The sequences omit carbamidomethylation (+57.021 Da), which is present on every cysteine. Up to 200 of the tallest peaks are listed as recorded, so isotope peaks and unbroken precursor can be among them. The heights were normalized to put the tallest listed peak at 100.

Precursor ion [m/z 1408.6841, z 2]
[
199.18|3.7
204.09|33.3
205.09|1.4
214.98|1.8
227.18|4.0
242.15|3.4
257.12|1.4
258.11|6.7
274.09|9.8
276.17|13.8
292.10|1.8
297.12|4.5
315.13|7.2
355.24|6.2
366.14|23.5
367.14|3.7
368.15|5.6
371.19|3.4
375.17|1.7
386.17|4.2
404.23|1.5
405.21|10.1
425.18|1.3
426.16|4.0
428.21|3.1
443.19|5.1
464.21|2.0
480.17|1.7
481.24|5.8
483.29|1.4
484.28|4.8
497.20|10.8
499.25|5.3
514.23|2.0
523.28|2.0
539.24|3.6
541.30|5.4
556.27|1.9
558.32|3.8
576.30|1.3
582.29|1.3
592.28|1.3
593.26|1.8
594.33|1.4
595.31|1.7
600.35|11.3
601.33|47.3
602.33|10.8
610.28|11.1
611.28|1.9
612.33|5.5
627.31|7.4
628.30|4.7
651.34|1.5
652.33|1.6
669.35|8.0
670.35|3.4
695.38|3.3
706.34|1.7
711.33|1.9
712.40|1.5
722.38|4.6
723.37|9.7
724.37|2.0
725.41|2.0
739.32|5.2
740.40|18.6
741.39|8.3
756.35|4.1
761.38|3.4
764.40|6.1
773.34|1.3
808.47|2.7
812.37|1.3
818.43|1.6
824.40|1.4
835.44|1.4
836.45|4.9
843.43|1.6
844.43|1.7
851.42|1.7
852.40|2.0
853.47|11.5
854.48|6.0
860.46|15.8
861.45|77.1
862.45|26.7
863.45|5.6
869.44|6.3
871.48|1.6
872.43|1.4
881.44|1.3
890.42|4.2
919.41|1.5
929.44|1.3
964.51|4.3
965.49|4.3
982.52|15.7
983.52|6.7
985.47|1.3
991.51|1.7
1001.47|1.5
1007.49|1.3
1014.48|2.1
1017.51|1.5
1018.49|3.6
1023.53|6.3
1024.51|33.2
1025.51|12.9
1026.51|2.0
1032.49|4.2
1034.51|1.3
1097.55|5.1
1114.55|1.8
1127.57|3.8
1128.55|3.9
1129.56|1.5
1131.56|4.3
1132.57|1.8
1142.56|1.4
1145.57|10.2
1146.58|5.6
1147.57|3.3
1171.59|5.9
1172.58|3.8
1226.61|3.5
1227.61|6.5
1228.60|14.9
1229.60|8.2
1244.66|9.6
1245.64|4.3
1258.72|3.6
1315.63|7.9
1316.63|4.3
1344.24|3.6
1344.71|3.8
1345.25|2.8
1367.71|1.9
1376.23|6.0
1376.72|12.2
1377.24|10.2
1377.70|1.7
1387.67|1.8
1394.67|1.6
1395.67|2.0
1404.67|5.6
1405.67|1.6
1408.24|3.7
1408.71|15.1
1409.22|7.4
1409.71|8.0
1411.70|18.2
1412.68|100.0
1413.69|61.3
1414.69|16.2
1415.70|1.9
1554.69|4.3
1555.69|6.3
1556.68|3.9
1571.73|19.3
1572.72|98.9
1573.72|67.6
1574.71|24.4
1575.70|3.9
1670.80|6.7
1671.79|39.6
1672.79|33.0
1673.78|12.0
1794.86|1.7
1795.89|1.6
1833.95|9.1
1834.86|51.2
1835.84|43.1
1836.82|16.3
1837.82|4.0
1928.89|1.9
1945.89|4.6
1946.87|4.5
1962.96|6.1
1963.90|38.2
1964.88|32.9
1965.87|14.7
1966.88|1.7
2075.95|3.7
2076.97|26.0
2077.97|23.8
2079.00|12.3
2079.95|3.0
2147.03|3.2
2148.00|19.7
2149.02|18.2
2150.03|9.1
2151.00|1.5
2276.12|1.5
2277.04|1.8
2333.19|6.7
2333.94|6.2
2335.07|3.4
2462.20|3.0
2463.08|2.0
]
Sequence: LLQEGQALEYVCPSGFYPYPVQ[Deamidated]TR
P(correct): 0.99
Elemental formula: C129H190N30O39S
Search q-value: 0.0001
Source protein: Complement factor B (CFB, P00751)
Location: 51-74
Residues whose order the peaks leave open: P20-V21, T23-R24
Explained peaks: 199.18 (a2); 227.18 (b2); 242.15 (int(LQ)); 257.12 (int(GQA)); 258.11 (int(QE)); 276.17 (y2); 297.12 (int(QEG-H2O)); 315.13 (int(QEG)); 355.24 (b3); 371.19 (int(LQE)); 386.17 (int(EGQA)); 405.21 (y3); 428.21 (int(LQEG)); 443.19 (int(QEGQ)); 484.28 (b4); 523.28 (b5-H2O); 541.30 (b5); 601.33 (y5); 602.33 (y5 isotope); 651.34 (b6-H2O); 652.33 (b6-NH3); 669.35 (b6); 712.40 (a7); 722.38 (b7-H2O); 723.37 (b7-NH3); 724.37 (b7-NH3 isotope); 740.40 (b7); 764.40 (y6); 836.45 (b8-NH3); 843.43 (y7-H2O); 844.43 (y7-NH3); 853.47 (b8); 854.48 (b8 isotope); 861.45 (y7); 862.45 (y7 isotope); 863.45 (y7 2nd isotope); 964.51 (b9-H2O); 965.49 (b9-NH3); 982.52 (b9); 983.52 (b9 isotope); 1007.49 (y8-NH3); 1024.51 (y8); 1025.51 (y8 isotope); 1026.51 (y8 2nd isotope); 1127.57 (b10-H2O); 1128.55 (b10-NH3); 1129.56 (b10-NH3 isotope); 1145.57 (b10); 1146.58 (b10 isotope); 1147.57 (b10 2nd isotope); 1171.59 (y9); 1172.58 (y9 isotope); 1227.61 (b11-NH3); 1228.60 (y10); 1229.60 (y10 isotope); 1244.66 (b11); 1315.63 (y11); 1316.63 (y11 isotope); 1387.67 (b12-NH3); 1394.67 (y12-H2O); 1395.67 (y12-NH3); 1404.67 (b12); 1405.67 (b12 isotope); 1412.68 (y12); 1413.69 (y12 isotope); 1414.69 (y12 2nd isotope); 1415.70 (y12 3rd isotope); 1554.69 (y13-H2O); 1555.69 (y13-NH3); 1571.73 (b14-NH3); 1572.72 (y13); 1573.72 (y13 isotope); 1574.71 (y13 2nd isotope); 1671.79 (y14); 1672.79 (y14 isotope); 1673.78 (y14 2nd isotope); 1834.86 (y15); 1945.89 (y16-H2O); 1963.90 (y16); 2076.97 (y17); 2077.97 (y17 isotope); 2148.00 (y18); 2149.02 (y18 isotope); 2150.03 (y18 2nd isotope)

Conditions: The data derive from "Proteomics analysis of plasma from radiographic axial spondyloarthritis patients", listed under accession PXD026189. The sample was taken from Homo sapiens. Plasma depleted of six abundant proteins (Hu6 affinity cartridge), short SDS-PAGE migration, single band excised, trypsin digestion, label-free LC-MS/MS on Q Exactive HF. The sample: material: depleted plasma; time: baseline; treatment: none (pre-treatment); clinical group: axial spondyloarthritis, responder. Digestion was done with trypsin. The mass spectrometer was Q Exactive HF.